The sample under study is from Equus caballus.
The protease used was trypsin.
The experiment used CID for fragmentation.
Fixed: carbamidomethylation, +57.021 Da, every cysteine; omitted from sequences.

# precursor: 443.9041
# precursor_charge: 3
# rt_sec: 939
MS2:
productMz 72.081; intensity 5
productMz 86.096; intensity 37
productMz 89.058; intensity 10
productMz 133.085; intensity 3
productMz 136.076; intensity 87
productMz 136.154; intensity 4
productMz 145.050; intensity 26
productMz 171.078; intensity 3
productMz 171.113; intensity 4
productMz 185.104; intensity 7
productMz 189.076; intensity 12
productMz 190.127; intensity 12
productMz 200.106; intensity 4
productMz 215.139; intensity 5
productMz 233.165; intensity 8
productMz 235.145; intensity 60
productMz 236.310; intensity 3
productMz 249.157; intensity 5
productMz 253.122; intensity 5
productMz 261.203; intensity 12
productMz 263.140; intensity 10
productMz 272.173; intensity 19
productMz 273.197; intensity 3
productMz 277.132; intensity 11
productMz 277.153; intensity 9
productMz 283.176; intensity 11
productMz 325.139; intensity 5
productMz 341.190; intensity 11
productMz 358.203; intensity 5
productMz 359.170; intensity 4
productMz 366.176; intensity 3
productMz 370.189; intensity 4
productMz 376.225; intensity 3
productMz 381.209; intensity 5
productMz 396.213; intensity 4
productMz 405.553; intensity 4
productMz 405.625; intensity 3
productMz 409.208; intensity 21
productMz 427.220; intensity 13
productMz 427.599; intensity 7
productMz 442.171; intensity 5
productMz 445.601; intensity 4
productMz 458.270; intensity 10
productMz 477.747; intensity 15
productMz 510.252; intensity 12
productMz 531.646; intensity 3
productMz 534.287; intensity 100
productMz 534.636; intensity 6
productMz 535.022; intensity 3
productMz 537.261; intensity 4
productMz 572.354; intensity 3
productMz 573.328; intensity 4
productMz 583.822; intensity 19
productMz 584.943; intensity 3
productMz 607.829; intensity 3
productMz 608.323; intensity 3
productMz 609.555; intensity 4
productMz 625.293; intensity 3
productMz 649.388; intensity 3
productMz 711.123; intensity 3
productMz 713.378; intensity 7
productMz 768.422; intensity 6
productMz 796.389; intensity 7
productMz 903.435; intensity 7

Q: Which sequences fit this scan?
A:
#1 YVIYAYREPR	0.98

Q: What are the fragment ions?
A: 72.081 -> imm V, 86.096 -> imm L/I, 136.076 -> imm Y, 235.145 -> a2+, 263.140 -> b2+, 272.173 -> y2+, 376.225 -> b3+, 396.213 -> y6++, 477.747 -> y7++, 534.287 -> y8++, 583.822 -> y9++

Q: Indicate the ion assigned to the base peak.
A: The signal at m/z 534.287 corresponds to y8++, namely the last 8 residues (IYAYREPR), charge 2+.

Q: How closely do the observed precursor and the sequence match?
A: Calculated m/z: 443.9032; error: +2.1 ppm.

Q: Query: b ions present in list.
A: b2 and b3.